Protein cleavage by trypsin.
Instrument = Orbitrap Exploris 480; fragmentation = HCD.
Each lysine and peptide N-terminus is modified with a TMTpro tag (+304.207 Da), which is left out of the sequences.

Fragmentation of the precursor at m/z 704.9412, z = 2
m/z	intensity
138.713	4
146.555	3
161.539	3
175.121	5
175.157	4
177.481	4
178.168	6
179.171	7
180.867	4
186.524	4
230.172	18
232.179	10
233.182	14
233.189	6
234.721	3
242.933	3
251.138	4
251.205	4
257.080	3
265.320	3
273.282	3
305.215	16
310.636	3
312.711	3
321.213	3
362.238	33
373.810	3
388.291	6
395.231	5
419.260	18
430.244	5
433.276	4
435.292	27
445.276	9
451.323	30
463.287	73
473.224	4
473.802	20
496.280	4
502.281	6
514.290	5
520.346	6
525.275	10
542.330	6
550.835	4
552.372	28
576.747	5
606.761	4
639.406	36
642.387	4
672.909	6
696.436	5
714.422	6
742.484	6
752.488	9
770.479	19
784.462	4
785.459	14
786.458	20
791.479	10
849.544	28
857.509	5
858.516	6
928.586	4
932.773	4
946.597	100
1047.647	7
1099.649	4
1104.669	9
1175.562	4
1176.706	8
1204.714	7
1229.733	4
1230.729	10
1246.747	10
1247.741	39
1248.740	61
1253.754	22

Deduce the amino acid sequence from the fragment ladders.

For precursor m/z 704.9412 and charge 2+: neutral mass 1407.868 Da.

y series, C-terminal end first, starting from the mass of water plus a proton (19.018):
y1 451.323: +432.305 = K(+304.21)
y2 552.372: +101.049 = T
y3 639.406: +87.034 = S
y4 752.488: +113.082 = L/I
y5 849.544: +97.056 = P
y6 946.597: +97.053 = P
y7 1047.647: +101.050 = T
End of the y ladder to MH+: 361.23 = G with the terminal +304.21

Starting from a proton (1.007), the b series reads from the N-terminus:
b1 362.238: +361.231 = G with the terminal +304.21
b2 463.287: +101.049 = T
b? 770.479: +307.192 = residues not identified by this step
b? 857.509: +87.030 = S
What is left from the last b ion to MH+ less water: 533.36 = tentatively K(+304.21) + T, order unknown

The match is the peptide GTPPLSTK. Its calculated mass is 1407.858 Da. The masses do not tell L from I, so that choice is not read from the ladders.

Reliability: 0.99
Peaks accounted for:
y1 +K 451.323
y2 +T 552.372
y3 +S 639.406
y4 +L 752.488
y5 +P 849.544
y6 +P 946.597
y6++ 473.802
y7 +T 1047.647
b1 +G 362.238
b2 +T 463.287
b5 +PPL 770.479
b6 +S 857.509
y6-H2O 928.586
b2-H2O 445.276
b3-H2O 542.330
a2 435.292
a5 742.484
int. PPLS 395.231
int. PPLST 496.280
whole tag 305.215